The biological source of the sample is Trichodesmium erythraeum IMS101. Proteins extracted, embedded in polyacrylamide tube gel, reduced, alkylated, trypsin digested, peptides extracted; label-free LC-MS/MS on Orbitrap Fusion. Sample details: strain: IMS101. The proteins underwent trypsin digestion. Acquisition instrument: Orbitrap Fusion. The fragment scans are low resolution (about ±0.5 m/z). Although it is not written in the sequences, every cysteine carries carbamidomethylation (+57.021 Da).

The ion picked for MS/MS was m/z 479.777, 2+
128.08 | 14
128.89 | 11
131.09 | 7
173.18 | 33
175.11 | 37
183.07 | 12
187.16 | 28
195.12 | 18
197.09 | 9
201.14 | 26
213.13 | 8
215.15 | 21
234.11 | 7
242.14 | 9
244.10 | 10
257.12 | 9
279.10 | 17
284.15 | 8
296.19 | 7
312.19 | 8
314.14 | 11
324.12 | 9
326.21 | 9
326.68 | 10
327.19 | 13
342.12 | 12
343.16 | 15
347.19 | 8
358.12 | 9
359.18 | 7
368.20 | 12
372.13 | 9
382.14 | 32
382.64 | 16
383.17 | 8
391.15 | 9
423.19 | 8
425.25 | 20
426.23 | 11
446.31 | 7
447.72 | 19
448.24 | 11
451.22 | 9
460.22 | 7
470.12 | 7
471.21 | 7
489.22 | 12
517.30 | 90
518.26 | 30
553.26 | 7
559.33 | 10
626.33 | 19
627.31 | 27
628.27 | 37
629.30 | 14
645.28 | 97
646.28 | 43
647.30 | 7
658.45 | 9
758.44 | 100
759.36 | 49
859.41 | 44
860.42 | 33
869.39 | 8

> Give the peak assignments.
175.11 y1+; 460.22 y3+; 517.30 y4+; 645.28 y5+; 758.44 y6+; 859.41 y7+; 201.14 b2+; 314.14 b3+; 257.12 y2-NH3+; 628.27 y5-NH3+; 183.07 b2-H2O+; 296.19 b3-H2O+; 425.25 b4-NH3+; 173.18 a2+; 518.26 y4+ isotope; 629.30 y5-NH3+ isotope; 646.28 y5+ isotope; 759.36 y6+ isotope

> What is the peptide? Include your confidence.
VTIQGWVR
Reliability: almost certain

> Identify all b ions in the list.
b2 and b3.

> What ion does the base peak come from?
m/z 758.44: y6+, the last 6 residues (IQGWVR), charge 1+.